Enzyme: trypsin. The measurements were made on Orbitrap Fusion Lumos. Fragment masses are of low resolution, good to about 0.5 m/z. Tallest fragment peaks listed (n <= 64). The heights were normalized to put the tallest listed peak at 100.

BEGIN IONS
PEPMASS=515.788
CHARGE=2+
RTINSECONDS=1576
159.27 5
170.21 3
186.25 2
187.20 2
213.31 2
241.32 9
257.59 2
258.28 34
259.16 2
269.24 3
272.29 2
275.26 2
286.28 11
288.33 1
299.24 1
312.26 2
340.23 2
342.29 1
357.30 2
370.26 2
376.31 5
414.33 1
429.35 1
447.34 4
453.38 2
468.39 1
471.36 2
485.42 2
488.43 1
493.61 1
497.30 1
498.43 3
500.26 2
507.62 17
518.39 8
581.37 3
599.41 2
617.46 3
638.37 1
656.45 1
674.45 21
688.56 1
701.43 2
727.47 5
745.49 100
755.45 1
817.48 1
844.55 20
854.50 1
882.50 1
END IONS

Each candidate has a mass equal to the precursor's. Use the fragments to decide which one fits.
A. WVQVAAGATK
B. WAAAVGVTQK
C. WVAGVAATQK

C, peptide WVAGVAATQK. Matches among the b and y ions: 9 for A, 4 for B and 12 for C.

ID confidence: 0.99
What each peak is: 376.31: y3, 447.34: y4, 518.39: y5, 617.46: y6, 674.45: y7, 745.49: y8, 844.55: y9, 286.28: b2, 357.30: b3, 599.41: y6-H2O, 727.47: y8-H2O, 269.24: b2-NH3, 340.23: b3-NH3, 258.28: a2, 507.62: parent-NH3++